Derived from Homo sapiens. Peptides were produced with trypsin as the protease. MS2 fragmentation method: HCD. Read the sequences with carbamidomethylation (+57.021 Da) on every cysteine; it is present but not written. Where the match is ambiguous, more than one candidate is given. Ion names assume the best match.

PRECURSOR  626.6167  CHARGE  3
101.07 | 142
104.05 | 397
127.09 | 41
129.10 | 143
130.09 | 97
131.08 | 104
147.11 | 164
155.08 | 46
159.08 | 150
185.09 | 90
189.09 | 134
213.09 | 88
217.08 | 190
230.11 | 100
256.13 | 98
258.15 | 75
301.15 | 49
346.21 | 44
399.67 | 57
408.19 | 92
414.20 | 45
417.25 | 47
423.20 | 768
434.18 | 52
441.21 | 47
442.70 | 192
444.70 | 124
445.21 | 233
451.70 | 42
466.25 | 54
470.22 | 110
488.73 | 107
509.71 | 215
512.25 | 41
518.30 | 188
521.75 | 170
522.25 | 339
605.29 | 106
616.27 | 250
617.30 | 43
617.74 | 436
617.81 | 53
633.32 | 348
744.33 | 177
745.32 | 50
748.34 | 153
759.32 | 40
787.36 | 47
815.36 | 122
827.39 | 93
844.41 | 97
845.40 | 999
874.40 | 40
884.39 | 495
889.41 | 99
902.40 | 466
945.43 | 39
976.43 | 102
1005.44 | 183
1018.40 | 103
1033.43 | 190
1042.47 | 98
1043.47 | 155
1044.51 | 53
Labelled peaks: 101.07 [imm Q], 104.05 [imm M], 129.10 [y1-H2O+], 130.09 [y1-NH3+], 147.11 [y1+], 185.09 [internal PD-CO], 189.09 [internal TD-CO], 213.09 [internal PD], 217.08 [internal TD], 258.15 [y2-NH3+], 346.21 [y3+], 399.67 [b7-NH3++], 408.19 [b7++], 414.20 [y8-H2O++], 417.25 [y4+], 423.20 [y8++], 442.70 [b8-H2O++], 451.70 [b8++], 488.73 [y9++], 518.30 [y5+], 616.27 [b5+], 633.32 [y6+], 744.33 [b6+], 748.34 [y7+], 787.36 [a7+], 815.36 [b7+], 827.39 [y8-H2O+], 845.40 [y8+], 874.40 [a8+], 884.39 [b8-H2O+], 902.40 [b8+], 1005.44 [a9+], 1033.43 [b9+]
Best candidate: ERNTDQASMPDN[+0.9840]TAAQK
Estimated confidence: 99%
Other possibilities: n/a
Elemental formula: C73H120N24O32S
Mass error: +3.3 ppm
Explained intensity: 66%
Neutral mass: 1876.828 Da
Order not shown by the fragments: E1-D5, A15-Q16
Probable co-eluting peptide: SAAAASAASGSPGPGEGSAGGEK, 3+, precursor 625.29. Ions: 159.08 [b2+], 230.11 [b3+], 301.15 [b4+], 605.29 [y7+], 945.43 [y11+]